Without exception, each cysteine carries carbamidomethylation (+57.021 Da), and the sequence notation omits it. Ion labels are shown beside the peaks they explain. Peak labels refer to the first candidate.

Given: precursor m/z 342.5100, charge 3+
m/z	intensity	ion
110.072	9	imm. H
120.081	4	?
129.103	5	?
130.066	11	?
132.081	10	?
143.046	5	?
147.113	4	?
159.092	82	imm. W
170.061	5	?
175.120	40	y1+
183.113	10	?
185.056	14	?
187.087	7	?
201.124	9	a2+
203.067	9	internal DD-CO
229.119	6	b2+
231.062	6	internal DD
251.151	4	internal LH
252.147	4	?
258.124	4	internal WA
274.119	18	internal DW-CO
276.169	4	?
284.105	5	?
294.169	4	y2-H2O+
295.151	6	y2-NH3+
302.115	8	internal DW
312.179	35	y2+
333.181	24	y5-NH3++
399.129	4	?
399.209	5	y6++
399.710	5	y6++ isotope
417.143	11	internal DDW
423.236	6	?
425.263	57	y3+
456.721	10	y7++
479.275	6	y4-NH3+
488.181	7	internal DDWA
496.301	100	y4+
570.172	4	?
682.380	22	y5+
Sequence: LDDWALHR, very likely
Modifications: none
Elemental formula: C46H68N14O13
Theoretical neutral mass: 1024.5090 Da
Precursor mass error: -0.8 ppm
Share of listed intensity explained: 83%
Cleavages seen: 7 of 7
From protein: Innate immunity activator protein (INAVA, Q3KP66)
Location: 176-183
Precursor neutral mass: 1024.508 Da
Order not fixed by the main ion series: none

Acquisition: The sample under study is from Homo sapiens. Proteins were subjected to digestion with trypsin. Fragmented by HCD.